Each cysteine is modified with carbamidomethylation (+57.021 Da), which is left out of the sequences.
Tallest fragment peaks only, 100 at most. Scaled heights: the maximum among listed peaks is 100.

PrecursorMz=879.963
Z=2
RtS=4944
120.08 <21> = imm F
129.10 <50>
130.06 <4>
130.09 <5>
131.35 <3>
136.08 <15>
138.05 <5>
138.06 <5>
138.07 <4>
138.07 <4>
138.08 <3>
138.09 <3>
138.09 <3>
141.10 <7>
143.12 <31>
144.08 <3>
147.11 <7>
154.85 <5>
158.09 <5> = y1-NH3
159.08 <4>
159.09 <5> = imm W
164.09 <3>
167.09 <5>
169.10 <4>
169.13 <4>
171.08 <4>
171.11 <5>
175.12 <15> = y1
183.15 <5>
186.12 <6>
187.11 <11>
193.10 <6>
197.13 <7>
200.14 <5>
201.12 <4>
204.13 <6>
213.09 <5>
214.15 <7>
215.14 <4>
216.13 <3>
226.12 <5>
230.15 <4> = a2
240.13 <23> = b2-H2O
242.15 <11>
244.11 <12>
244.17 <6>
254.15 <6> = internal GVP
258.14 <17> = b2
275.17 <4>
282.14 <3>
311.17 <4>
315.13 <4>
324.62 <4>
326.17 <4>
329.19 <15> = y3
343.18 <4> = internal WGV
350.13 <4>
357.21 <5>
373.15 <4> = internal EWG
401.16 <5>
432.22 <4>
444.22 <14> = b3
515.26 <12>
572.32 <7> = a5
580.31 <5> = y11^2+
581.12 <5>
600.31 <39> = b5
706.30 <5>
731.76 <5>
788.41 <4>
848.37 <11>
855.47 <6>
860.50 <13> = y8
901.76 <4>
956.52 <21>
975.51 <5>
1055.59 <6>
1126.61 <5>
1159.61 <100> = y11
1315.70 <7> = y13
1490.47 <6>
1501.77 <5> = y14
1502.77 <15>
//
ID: KEWGVPSDLFGTLPGR - highly likely
PTMs: none
Elemental formula: C81H123N21O23
Theoretical neutral mass: 1757.9101 Da
Intensity explained: 41%
Bond coverage: 6 of 15
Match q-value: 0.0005
Organism: Triticum aestivum
Observed mass: 1757.911 Da
Residues the ladder does not order: K1-E2, G4-V5, P6-D8, L9-L13, P14-G15

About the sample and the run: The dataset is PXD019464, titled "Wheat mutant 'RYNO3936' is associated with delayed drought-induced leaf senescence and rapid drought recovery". Species sampled: Triticum aestivum. Wheat mutant RYNO3936 and its wild-type parent Tugela DN were subjected to water deficit stress and re-watering. Leaf proteomes were compared over time (day 0, 7, 14, 21) by iTRAQ LC-MS. Experimental condition: material: leaf. The digest was prepared with trypsin. The data come from Orbitrap Fusion.